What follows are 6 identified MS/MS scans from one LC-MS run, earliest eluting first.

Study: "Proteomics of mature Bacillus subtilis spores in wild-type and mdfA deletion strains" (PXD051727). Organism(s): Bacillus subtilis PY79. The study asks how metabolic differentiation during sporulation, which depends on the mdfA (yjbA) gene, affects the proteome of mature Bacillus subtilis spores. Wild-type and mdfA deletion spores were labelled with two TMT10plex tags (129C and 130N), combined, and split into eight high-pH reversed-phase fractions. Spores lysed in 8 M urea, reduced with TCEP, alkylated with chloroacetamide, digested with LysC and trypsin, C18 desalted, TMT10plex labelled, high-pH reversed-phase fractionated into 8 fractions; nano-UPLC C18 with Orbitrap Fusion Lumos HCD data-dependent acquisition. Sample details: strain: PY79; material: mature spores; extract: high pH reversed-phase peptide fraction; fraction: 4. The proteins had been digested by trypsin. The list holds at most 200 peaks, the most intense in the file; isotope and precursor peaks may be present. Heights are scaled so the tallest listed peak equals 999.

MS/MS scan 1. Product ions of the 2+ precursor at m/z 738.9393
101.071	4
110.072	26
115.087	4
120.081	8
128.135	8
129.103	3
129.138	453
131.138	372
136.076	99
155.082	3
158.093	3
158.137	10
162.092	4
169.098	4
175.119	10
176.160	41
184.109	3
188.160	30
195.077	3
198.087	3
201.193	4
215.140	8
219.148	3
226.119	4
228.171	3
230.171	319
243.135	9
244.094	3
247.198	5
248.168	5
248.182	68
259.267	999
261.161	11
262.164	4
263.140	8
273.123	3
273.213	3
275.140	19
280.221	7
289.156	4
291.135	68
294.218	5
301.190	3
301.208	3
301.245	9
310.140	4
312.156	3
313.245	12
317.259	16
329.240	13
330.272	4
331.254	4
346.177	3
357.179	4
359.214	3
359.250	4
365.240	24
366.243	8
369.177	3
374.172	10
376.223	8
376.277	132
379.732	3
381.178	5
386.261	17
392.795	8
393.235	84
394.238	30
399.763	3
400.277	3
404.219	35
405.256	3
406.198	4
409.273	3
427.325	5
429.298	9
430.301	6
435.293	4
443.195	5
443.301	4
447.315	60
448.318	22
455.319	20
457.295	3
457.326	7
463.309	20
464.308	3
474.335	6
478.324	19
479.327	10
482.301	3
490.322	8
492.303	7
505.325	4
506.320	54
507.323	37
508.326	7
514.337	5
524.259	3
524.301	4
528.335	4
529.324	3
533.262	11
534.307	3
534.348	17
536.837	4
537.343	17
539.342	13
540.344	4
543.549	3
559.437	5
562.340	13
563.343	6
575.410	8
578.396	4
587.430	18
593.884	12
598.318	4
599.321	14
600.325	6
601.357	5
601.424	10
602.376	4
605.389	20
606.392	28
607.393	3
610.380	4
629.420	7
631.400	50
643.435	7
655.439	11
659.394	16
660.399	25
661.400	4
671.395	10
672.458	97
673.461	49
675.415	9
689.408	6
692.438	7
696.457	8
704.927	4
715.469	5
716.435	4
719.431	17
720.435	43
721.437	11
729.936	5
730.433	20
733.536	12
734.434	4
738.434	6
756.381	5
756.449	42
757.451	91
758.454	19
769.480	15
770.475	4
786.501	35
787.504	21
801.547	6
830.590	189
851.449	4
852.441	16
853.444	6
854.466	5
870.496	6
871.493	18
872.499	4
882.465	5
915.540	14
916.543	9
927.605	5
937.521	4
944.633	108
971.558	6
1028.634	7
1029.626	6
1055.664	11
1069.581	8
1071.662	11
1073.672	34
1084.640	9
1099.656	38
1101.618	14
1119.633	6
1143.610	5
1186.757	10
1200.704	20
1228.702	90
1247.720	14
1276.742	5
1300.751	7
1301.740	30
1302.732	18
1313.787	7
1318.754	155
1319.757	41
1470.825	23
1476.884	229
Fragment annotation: y1 +K(tmt) = 376.277, y2 +A = 447.315, y3 +D = 562.340, y4 +P = 659.394, y5 +P = 756.449, y6 +N = 870.496, b1 +(tmt)-Y = 393.235, b2 +I = 506.320, b3 +V = 605.389, b4 +N = 719.431, y1-NH3 = 359.250, a1 = 365.240, a2 = 478.324, immonium Y = 136.076, cleaved tag = 230.171, reporter = 128.135, reporter = 129.138, reporter = 131.138, a1 13C = 366.243, b1 13C = 394.238, y2 13C = 448.318, a2 13C = 479.327, b2 13C = 507.323, b2 13C2 = 508.326, y3 13C = 563.343, b3 13C = 606.392, b3 13C2 = 607.393, y4 13C = 660.399, y4 13C2 = 661.400, b4 13C = 720.435, b4 13C2 = 721.437, y5 13C = 757.451, y5 13C2 = 758.454, y6 13C = 871.493, y6 13C2 = 872.499
Peptide call: (tmt)-YIVNPPDAK(tmt) isolated at M+2
Certainty: probable, 90%
Elemental formula: C63[13C]8H113N13[15N]2O18
Monoisotopic mass: 1473.8597 Da
Backbone bonds with an ion: 8 of 8
Source protein: Protein IolH (iolH, P42418)
Neutral mass: 1475.864 Da (M+2 peak)

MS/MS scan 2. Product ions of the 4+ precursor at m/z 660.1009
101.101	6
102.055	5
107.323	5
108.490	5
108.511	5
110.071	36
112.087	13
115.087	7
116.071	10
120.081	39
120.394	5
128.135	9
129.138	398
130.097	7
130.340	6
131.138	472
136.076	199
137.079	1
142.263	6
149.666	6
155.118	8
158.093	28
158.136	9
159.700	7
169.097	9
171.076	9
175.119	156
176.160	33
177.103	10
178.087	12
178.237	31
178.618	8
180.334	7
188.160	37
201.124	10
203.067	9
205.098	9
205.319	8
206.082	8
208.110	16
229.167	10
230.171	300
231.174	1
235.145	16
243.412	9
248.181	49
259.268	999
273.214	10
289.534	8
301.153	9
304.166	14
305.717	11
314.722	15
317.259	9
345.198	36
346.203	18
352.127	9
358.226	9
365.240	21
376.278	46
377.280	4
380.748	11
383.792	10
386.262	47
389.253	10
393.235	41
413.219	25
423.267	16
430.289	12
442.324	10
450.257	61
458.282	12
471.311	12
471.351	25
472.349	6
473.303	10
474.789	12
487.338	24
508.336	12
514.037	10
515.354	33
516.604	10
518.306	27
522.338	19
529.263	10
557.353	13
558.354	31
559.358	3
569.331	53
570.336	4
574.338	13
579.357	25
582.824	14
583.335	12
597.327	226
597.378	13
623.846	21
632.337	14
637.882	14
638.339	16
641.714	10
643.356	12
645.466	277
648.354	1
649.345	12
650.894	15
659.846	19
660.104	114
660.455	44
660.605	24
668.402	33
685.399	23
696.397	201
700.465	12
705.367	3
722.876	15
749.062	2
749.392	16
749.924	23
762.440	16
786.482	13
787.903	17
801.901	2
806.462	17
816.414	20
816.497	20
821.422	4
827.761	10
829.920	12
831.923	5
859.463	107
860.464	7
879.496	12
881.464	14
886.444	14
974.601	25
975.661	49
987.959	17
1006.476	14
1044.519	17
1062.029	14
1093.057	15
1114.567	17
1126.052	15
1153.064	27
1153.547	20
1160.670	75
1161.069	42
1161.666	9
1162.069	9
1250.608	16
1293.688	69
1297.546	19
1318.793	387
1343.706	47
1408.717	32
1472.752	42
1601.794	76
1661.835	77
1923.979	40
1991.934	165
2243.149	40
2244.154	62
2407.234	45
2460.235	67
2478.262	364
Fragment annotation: y1 +R = 175.119, y3 +LK(tmt) = 645.466, y4++ +D = 380.748, y6++ +TS = 474.789, y7++ +S = 518.306, y8++ +E = 582.824, y9 +E = 1293.688, y10 +D = 1408.717, y17 = 2244.154, b1 +(tmt)-Y = 393.235, b2 +G = 450.257, b3 +F = 597.327, b4 +V = 696.397, b5 +Y = 859.463, b9 = 1343.706, b10 +E = 1472.752, b11 +E = 1601.794, b15 = 1991.934, b17+++ +LK(tmt) = 821.422, y1-NH3 = 158.093, y2-NH3 = 515.354, y3-NH3++ = 314.722, y9-H2O++ = 638.339, y12-NH3 = 1661.835, y14-NH3 = 1923.979, b13-H2O++ = 886.444, b15-NH3++ = 987.959, a1 = 365.240, a3 = 569.331, a4 = 668.402, int(GFV) = 304.166, immonium E = 102.055, immonium R-NH3 = 112.087, immonium F = 120.081, immonium Y = 136.076, cleaved tag = 230.171, reporter = 128.135, reporter = 129.138, reporter = 131.138, immonium Y 13C = 137.079, cleaved tag 13C = 231.174, a3 13C = 570.336, b5 13C = 860.464
Peptide call: (tmt)-YGFVYVNRDEESTSDLK(tmt)R isolated at M+1
Certainty: secure, 99%
Elemental formula: C111[13C]8H184N28[15N]2O37
Monoisotopic mass: 2635.3648 Da
Backbone bonds with an ion: 13 of 17
Source protein: Aryl-phospho-beta-D-glucosidase BglC (bglC, P42403)
Neutral mass: 2636.374 Da (M+1 peak)

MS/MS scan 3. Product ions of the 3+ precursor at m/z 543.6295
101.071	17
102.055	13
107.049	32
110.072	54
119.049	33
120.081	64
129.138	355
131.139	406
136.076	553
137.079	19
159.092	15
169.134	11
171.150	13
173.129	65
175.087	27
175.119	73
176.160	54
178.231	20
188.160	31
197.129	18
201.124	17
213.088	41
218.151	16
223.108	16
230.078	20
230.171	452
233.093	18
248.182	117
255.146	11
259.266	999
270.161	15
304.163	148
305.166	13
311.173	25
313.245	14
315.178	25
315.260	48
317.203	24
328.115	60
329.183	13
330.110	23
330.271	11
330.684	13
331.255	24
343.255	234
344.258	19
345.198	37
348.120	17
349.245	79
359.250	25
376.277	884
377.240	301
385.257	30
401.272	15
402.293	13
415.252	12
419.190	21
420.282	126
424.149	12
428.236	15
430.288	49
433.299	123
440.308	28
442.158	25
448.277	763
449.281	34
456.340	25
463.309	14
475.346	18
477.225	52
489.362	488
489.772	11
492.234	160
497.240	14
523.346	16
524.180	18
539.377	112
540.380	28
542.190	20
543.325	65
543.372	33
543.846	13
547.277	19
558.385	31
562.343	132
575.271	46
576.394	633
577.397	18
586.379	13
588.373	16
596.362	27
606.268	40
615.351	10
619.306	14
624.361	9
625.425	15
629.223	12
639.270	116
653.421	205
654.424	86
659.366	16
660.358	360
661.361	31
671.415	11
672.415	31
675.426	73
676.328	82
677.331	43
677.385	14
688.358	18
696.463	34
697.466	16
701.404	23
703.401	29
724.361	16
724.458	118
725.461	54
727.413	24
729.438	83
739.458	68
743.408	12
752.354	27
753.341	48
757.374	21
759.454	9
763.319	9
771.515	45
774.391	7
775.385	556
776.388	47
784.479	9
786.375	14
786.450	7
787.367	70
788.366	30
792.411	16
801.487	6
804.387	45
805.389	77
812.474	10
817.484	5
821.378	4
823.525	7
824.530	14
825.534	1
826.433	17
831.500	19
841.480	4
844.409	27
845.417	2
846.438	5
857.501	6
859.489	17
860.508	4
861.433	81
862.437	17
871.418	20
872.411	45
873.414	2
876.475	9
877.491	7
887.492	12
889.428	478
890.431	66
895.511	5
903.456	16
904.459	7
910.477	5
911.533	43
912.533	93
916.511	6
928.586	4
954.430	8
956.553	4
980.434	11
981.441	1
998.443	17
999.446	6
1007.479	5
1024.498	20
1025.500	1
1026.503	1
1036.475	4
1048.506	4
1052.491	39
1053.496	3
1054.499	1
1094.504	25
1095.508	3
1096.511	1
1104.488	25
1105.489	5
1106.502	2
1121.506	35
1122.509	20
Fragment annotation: y1 +K(tmt) = 376.277, y2 +I = 489.362, y3 +S = 576.394, y4 +Y = 739.458, b1 +(tmt)-F = 377.240, b2 +A = 448.277, b4 +PD = 660.358, b5 +D = 775.385, b6 +N = 889.428, b7 +Y = 1052.491, y1-NH3 = 359.250, y3-H2O = 558.385, b5-H2O = 757.374, b6-H2O = 871.418, b8-H2O = 1121.506, a1 = 349.245, a2 = 420.282, a6 = 861.433, a7 = 1024.498, int(SI-CO) = 173.129, int(SI) = 201.124, int(PD) = 213.088, int(DN) = 230.078, int(PDD) = 328.115, int(PDDN) = 442.158, immonium F = 120.081, immonium Y = 136.076, cleaved tag = 230.171, reporter = 129.138, reporter = 131.139, immonium Y 13C = 137.079, b2 13C = 449.281, y3 13C = 577.397, b4 13C = 661.361, b5 13C = 776.388, a6 13C = 862.437, b6 13C = 890.431, a7 13C = 1025.500, a7 13C2 = 1026.503, b7 13C = 1053.496, b7 13C2 = 1054.499, b8-H2O 13C = 1122.509
Peptide call: (tmt)-FAPDDNYSIK(tmt) isolated at M+1
Certainty: secure, 99%
Elemental formula: C69[13C]8H116N14[15N]2O22
Monoisotopic mass: 1626.8659 Da
Backbone bonds with an ion: 8 of 9
Source protein: Sporulation protein YpeB (ypeB, P38490)
Neutral mass: 1627.867 Da (M+1 peak)

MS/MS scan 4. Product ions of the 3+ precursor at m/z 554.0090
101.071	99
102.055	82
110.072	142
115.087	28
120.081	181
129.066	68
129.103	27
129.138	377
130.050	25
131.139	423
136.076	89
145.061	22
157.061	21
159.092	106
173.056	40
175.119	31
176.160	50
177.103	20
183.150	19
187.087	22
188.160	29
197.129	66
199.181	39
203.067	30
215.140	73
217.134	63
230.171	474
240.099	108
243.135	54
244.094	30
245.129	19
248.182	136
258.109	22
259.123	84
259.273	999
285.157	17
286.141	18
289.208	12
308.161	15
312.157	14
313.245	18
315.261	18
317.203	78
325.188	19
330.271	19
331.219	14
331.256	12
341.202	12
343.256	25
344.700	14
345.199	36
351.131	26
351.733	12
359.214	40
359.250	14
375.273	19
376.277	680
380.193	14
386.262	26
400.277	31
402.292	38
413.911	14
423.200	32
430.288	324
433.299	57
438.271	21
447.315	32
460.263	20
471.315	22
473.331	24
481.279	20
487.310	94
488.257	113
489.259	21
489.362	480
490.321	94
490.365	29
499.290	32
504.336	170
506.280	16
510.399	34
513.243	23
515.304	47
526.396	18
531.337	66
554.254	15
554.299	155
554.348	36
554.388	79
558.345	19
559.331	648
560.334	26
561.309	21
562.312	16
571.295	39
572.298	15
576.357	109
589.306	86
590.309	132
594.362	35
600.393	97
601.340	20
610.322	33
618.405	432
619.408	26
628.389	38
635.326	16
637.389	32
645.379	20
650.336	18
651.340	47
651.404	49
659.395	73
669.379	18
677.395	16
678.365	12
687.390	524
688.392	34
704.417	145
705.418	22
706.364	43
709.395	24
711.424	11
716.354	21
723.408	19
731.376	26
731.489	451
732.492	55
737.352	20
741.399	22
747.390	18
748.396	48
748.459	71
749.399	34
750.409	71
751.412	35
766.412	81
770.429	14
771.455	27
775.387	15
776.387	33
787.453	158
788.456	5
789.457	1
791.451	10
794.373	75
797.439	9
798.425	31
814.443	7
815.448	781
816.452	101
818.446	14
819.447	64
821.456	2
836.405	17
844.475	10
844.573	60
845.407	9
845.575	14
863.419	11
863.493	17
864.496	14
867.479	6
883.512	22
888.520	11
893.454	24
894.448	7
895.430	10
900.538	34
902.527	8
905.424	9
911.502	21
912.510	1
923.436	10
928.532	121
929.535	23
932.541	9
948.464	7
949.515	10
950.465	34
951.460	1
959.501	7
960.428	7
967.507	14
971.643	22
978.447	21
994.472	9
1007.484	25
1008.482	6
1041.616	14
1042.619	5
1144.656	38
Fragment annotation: y1 +K(tmt) = 376.277, y2 +L = 489.362, y3 +E = 618.405, y4 +L = 731.489, y5 +I = 844.573, b1 +(tmt)-S = 317.203, b2 +L = 430.288, b3 +E = 559.331, b4 +Q = 687.390, b5 +Q = 815.448, b6 +I = 928.532, b7 +L = 1041.616, y1-NH3 = 359.250, y3-H2O = 600.393, b4-H2O = 669.379, b5-H2O = 797.439, b5-NH3 = 798.425, b6-NH3 = 911.502, a1 = 289.208, a2 = 402.292, a3 = 531.337, a4 = 659.395, a5 = 787.453, a6 = 900.538, int(LE-CO) = 215.140, int(EQ-H2O) = 240.099, int(LE) = 243.135, int(EQ) = 258.109, immonium Q = 101.071, immonium E = 102.055, cleaved tag = 230.171, reporter = 129.138, reporter = 131.139, y2 13C = 490.365, b3 13C = 560.334, y3 13C = 619.408, b4 13C = 688.392, y4 13C = 732.492, a5 13C = 788.456, a5 13C2 = 789.457, b5 13C = 816.452, y5 13C = 845.575, b6-NH3 13C = 912.510, b6 13C = 929.535, b7 13C = 1042.619
Peptide call: (tmt)-SLEQQILELK(tmt) isolated at M+1
Certainty: secure, 99%
Elemental formula: C69[13C]8H133N15[15N]2O22
Monoisotopic mass: 1658.0020 Da
Backbone bonds with an ion: 9 of 9
Source protein: Serine acetyltransferase (cysE, Q06750)
Neutral mass: 1659.005 Da (M+1 peak)

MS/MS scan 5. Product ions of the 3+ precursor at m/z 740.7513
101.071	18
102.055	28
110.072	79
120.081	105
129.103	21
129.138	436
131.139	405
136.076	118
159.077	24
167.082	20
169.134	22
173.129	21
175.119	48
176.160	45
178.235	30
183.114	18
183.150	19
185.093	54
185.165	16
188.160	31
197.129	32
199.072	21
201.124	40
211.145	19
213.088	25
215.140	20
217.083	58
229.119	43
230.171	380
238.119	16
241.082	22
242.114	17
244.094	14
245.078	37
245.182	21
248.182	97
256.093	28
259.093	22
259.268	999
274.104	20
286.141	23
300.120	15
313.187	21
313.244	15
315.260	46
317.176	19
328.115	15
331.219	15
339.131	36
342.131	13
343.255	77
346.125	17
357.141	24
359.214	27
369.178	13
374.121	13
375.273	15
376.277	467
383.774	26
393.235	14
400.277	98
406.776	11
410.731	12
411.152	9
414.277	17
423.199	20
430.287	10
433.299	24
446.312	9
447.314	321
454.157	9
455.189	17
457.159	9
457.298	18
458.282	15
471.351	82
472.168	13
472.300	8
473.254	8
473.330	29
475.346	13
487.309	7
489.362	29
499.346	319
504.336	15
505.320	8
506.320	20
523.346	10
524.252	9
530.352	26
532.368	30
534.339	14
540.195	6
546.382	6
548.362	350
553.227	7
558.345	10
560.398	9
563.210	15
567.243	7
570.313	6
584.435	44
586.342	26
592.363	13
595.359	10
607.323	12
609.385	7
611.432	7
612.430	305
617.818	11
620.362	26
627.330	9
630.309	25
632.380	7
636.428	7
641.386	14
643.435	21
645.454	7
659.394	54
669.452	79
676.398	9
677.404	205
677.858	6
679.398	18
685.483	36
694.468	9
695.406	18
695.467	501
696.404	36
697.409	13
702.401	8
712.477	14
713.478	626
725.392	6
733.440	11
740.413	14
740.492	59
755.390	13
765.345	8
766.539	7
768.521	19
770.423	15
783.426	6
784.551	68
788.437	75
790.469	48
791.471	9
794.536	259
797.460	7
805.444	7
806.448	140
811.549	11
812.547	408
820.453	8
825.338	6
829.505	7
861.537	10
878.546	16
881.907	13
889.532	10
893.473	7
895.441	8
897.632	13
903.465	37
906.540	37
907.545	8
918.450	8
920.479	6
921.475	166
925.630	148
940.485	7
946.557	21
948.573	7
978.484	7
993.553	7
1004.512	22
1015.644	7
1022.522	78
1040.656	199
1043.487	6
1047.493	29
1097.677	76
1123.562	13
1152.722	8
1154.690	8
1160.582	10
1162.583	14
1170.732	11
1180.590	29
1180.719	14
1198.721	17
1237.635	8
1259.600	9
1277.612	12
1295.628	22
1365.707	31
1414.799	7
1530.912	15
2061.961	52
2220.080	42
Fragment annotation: y1 +K(tmt) = 376.277, y2 +A = 447.314, y3 +T = 548.362, y4 +E = 677.404, y5 +E = 806.448, y6 +D = 921.475, y7 +T = 1022.522, y8 +T = 1123.562, y9 +G = 1180.590, y10 +N(deam) = 1295.628, b1 +(tmt)-I = 343.255, b2 +G = 400.277, b3 +V = 499.346, b4 +L = 612.430, b5 +T = 713.478, b6 +V = 812.547, b7 +L = 925.630, b8 +N(deam) = 1040.656, b9 +G = 1097.677, b10 +T = 1198.721, b12 +TD = 1414.799, y2-NH3 = 430.287, y3-H2O = 530.352, y4-H2O = 659.394, y5-H2O = 788.437, y6-H2O = 903.465, y7-H2O = 1004.512, y9-H2O = 1162.583, y10-H2O = 1277.612, b5-H2O = 695.467, b6-H2O = 794.536, b10-H2O = 1180.719, a1 = 315.260, a3 = 471.351, a4 = 584.435, a5 = 685.483, a6 = 784.551, a7 = 897.632, a10 = 1170.732, int(GT) = 159.077, int(TV-CO) = 173.129, int(TV-H2O) = 183.114, int(LT-H2O) = 197.129, int(TD-H2O) = 199.072, int(TV) = 201.124, int(LT) = 215.140, int(TD) = 217.083, int(LN(deam)) = 229.119, int(EE-H2O) = 241.082, int(DE) = 245.078, int(N(deam)GT-H2O) = 256.093, int(EE) = 259.093, int(N(deam)GT) = 274.104, int(LN(deam)G) = 286.141, int(TDE-H2O) = 328.115, int(TDE) = 346.125, int(DEE) = 374.121, immonium E = 102.055, cleaved tag = 230.171, reporter = 129.138, reporter = 131.139
Peptide call: (tmt)-IGVLTVLN(deam)GTTDEETAK(tmt)
Certainty: secure, 99%
Elemental formula: C91[13C]8H168N20[15N]2O34
Monoisotopic mass: 2219.2302 Da
Backbone bonds with an ion: 16 of 16
Source protein: Elongation factor Ts (tsf, P80700)
Neutral mass: 2219.232 Da

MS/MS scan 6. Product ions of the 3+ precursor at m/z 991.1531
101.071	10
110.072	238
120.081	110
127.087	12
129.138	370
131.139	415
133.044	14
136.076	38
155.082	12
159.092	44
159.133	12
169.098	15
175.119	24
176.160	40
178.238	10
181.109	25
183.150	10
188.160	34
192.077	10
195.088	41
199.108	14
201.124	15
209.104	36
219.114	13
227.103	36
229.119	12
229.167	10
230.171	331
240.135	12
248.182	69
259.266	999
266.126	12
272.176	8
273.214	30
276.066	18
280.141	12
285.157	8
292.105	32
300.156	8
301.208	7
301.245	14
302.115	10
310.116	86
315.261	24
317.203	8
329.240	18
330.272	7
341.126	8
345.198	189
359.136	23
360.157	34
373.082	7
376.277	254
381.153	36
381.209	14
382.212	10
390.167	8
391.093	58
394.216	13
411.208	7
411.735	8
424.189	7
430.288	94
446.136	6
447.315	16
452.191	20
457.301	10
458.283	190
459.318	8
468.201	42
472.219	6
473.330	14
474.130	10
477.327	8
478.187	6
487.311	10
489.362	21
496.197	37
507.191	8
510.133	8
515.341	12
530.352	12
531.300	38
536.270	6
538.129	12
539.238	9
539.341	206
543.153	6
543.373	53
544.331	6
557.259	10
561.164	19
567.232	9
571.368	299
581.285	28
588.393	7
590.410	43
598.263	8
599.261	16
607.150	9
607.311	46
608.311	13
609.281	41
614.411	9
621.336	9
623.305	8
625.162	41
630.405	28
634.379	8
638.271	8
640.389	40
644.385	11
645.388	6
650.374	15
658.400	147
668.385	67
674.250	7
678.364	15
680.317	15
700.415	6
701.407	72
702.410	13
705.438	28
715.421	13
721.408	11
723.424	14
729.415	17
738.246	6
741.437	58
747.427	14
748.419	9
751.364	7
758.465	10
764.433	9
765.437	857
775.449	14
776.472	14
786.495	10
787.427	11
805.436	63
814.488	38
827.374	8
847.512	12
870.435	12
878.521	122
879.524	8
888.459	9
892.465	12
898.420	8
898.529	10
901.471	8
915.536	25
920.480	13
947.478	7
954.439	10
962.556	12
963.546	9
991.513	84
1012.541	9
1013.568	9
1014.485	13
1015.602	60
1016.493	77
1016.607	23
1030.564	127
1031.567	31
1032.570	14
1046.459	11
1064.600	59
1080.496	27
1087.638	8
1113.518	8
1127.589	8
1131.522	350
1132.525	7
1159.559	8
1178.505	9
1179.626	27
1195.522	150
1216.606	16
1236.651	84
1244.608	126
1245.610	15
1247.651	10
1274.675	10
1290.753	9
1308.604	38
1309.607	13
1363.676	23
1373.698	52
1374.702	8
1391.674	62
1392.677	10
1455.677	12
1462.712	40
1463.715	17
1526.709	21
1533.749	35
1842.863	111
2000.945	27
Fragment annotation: y1 +K(tmt) = 376.277, y2 +Y = 539.341, y3 +E = 668.385, y4 +P = 765.437, y5 +L = 878.521, y6 +W = 1064.600, y7 +D = 1179.626, y8 +G = 1236.651, y9 +H = 1373.698, b1 +(tmt)-D = 345.198, b2 +I = 458.283, b3 +I = 571.368, b4 +S = 658.400, b5 +M(ox) = 805.436, b7 +C(cam)D = 1080.496, b8 +D = 1195.522, b9 +L = 1308.604, b10 +F = 1455.677, b11 +A = 1526.709, y3-H2O = 650.374, y4-H2O = 747.427, b4-H2O = 640.389, b5-CH4SO = 741.437, b5-H2O = 787.427, b6-CH4SO = 901.471, b7-CH4SO = 1016.493, b8-CH4SO = 1131.522, b9-CH4SO = 1244.608, b10-CH4SO = 1391.674, b11-CH4SO = 1462.712, b12-CH4SO = 1533.749, b15-CH4SO = 1842.863, a1 = 317.203, a2 = 430.288, a3 = 543.373, a4 = 630.405, int(AH-CO) = 181.109, int(HG) = 195.088, int(PE-CO) = 199.108, int(IS) = 201.124, int(AH) = 209.104, int(FA) = 219.114, int(PE) = 227.103, int(DL) = 229.119, int(AHG) = 266.126, int(C(cam)D) = 276.066, int(AAH) = 280.141, int(DW) = 302.115, int(HGD) = 310.116, int(GDW) = 359.136, int(AHGD) = 381.153, int(PEY) = 390.167, int(C(cam)DD) = 391.093, int(GDWL) = 472.219, int(HGDW) = 496.197, int(SM(ox)C(cam)D) = 510.133, int(M(ox)C(cam)DD) = 538.129, immonium H = 110.072, immonium F = 120.081, immonium C(cam) = 133.044, immonium Y = 136.076, immonium W = 159.092, cleaved tag = 230.171, reporter = 129.138, reporter = 131.139, y5 13C = 879.524, b8-CH4SO 13C = 1132.525, b9-CH4SO 13C = 1245.610, b9 13C = 1309.607, y9 13C = 1374.702, b10-CH4SO 13C = 1392.677, b11-CH4SO 13C = 1463.715
Peptide call: (tmt)-DIISM(ox)C(cam)DDLFAAHGDWLPEYK(tmt) isolated at M+1
Certainty: secure, 99%
Elemental formula: C128[13C]8H202N28[15N]2O40S2
Monoisotopic mass: 2969.4345 Da
Backbone bonds with an ion: 19 of 20
Source protein: Alpha-galactosidase (melA, O34645)
Neutral mass: 2970.437 Da (M+1 peak)